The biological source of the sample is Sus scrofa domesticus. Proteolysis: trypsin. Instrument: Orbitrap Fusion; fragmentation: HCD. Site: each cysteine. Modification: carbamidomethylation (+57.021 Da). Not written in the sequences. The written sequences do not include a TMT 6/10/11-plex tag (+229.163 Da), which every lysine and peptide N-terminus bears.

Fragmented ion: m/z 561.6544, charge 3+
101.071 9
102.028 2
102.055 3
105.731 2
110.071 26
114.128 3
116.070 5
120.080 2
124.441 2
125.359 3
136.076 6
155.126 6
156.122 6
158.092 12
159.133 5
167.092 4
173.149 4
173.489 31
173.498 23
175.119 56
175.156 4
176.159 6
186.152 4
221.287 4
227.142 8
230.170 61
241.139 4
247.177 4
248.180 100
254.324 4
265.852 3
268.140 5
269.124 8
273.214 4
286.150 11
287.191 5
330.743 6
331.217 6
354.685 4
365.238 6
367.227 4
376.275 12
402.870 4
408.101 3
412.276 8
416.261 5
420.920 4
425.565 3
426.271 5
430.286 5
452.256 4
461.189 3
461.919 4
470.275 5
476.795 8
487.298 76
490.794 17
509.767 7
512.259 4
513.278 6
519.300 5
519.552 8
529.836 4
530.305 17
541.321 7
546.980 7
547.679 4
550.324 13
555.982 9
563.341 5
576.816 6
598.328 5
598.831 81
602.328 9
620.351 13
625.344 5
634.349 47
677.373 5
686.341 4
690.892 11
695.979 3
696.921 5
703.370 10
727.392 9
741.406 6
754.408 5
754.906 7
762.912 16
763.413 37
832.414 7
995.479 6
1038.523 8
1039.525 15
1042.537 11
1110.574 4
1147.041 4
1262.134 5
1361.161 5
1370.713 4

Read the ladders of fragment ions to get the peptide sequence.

Charge 3+ and m/z 561.6544 put the neutral mass of the precursor at 1681.941 Da.

y ladder, starting at 19.018 for water plus a proton, read from the C-terminus:
y1 175.119: +156.101 = R
y3 416.261: +241.142 = maybe L/I + Q; order not shown
y4 487.298: +71.037 = A
y5 602.328: +115.030 = D
y6 703.370: +101.042 = T
y7 832.414: +129.044 = E
y8 995.479: +163.065 = Y
The whole peptide (MH+) lies 687.47 above the last y ion, matching maybe K(+229.16) + T, after taking off the terminal +229.16; order not shown

That gives [gap 687.47]YETDA[gap 241.142]R; these steps do not settle the rest.

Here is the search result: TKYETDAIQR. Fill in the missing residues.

687.47 Da is [TMT6plex]-TK[TMT6plex], whose residues add up to 687.469.
241.142 Da is IQ, whose residues add up to 241.143.
Its calculated mass is 1681.940 Da, and the precursor gives 1681.941.

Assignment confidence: very high, 99%
Assigned peaks:
b6²⁺: 598.831
y4: 487.298
intact tag: 230.170
y1: 175.119
b7²⁺: 634.349
b4²⁺: 490.794
y1-NH3: 158.092
y2-NH3: 286.150
b8²⁺: 690.892
y6: 703.370
y5: 602.328
p-NH3³⁺: 555.982
imm. Q: 101.071
b5²⁺: 541.321
y7: 832.414
y8: 995.479
imm. Y: 136.076
b1: 331.217
b7-H2O²⁺: 625.344
y4-NH3: 470.275
b3²⁺: 426.271
y3: 416.261
y6-NH3: 686.341
imm. E: 102.055